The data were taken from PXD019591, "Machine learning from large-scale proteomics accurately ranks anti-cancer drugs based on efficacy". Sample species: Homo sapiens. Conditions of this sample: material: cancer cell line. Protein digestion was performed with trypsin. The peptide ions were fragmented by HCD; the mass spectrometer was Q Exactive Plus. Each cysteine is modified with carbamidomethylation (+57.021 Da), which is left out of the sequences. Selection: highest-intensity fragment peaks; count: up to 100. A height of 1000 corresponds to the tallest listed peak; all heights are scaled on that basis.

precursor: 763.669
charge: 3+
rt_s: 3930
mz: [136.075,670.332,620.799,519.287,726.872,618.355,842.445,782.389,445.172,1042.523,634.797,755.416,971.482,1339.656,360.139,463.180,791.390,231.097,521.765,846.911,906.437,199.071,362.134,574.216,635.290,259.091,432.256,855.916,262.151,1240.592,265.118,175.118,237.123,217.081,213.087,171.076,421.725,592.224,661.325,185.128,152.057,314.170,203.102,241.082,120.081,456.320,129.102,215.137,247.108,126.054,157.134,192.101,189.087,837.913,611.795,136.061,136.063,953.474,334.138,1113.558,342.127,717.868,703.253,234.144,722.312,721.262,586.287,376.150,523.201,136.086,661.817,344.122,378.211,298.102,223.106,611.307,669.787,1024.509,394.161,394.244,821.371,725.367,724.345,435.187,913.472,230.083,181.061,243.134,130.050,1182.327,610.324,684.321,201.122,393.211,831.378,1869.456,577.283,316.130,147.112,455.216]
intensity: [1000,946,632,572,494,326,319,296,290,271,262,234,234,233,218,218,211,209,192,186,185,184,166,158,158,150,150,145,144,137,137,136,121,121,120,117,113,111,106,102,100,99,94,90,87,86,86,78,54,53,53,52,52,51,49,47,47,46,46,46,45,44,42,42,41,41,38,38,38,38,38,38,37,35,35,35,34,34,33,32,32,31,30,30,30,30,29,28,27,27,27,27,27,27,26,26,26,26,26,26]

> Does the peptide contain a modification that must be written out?
Yes, it is modified: phosphorylation on S9.

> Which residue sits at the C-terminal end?
Arginine, symbol R.

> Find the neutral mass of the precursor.
Result 2287.985 Da; calc: (m/z − 1.00728) × 3.

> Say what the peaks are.
| m/z | ion |
|---|---|
| 175.118 | y1 |
| 262.151 | y2 |
| 432.256 | y4 |
| 519.287 | y5 |
| 618.355 | y6 |
| 755.416 | y7 |
| 378.211 | y7++ |
| 842.445 | y8 |
| 421.725 | y8++ |
| 971.482 | y9 |
| 1042.523 | y10 |
| 521.765 | y10++ |
| 586.287 | y11++ |
| 669.787 | y12++ |
| 217.081 | b2 |
| 953.474 | y9-H2O |
| 1024.509 | y10-H2O |
| 577.283 | y11-H2O++ |
| 1240.592 | y12-H3PO4 |
| 620.799 | y12-H3PO4++ |
| 1339.656 | y13-H3PO4 |
| 670.332 | y13-H3PO4++ |
| 726.872 | y14-H3PO4++ |
| 791.390 | y15-H3PO4++ |
| 831.378 | y15-H2O++ |
| 855.916 | y16-H3PO4++ |
| 906.437 | y17-H3PO4++ |
| 199.071 | b2-H2O |
| 362.134 | b3-H2O |
| 463.180 | b4-H2O |
| 592.224 | b5-H2O |
| 721.262 | b6-H2O |
| 189.087 | a2 |
| 201.122 | internal-IS |
| 203.102 | internal-TE-CO |
| 213.087 | internal-TE-H2O |
| 215.137 | internal-EI-CO |
| 231.097 | internal-TE |
| 237.123 | internal-YT-CO |
| 241.082 | internal-EE-H2O |
| 243.134 | internal-EI |
| 247.108 | internal-YT-H2O |
| 259.091 | internal-EE |
| 265.118 | internal-YT |
| 342.127 | internal-TEE-H2O |
| 360.139 | internal-TEE |
| 376.150 | internal-YTE-H2O |
| 394.161 | internal-YTE |
| 523.201 | internal-YTEE |
| 136.075 | imm Y |

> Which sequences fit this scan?
ESYTEEIVS[+79.9663]EAESHVSGISR - very strong

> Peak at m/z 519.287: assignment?
The peak at m/z 519.287 comes from y5, that is, the last 5 residues (SGISR), charge 1+.

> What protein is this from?
Deoxynucleotidyltransferase terminal-interacting protein 2 (DNTTIP2, Q5QJE6), residues 133 to 152.

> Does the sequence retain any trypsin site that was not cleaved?
Missed sites: 0.